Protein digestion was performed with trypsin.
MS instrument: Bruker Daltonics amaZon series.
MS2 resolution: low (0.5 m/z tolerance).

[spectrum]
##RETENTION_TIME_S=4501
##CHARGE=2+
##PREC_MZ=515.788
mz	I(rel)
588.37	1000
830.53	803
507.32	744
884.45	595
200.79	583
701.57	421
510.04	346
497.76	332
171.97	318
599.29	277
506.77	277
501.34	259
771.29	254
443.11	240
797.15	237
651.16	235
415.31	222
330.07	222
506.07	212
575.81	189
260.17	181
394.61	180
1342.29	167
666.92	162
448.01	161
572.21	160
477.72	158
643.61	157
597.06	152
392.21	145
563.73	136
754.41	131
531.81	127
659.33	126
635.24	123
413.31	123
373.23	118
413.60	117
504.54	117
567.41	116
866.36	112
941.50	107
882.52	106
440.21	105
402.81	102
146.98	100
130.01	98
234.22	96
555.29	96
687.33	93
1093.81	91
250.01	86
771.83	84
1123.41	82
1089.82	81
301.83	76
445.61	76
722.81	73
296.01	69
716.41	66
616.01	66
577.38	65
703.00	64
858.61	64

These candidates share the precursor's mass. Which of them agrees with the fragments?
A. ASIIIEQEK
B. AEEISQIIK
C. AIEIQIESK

Option B: AEEISQIIK.

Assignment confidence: confident
Annotation:
588.37: y5
830.53: y7
884.45: b8
701.57: y6
506.77: parent-H2O 2+
501.34: y4
771.29: b7
443.11: b4
330.07: b3
260.17: y2
754.41: b7-NH3
373.23: y3
866.36: b8-H2O
941.50: y8-H2O
146.98: y1
130.01: y1-NH3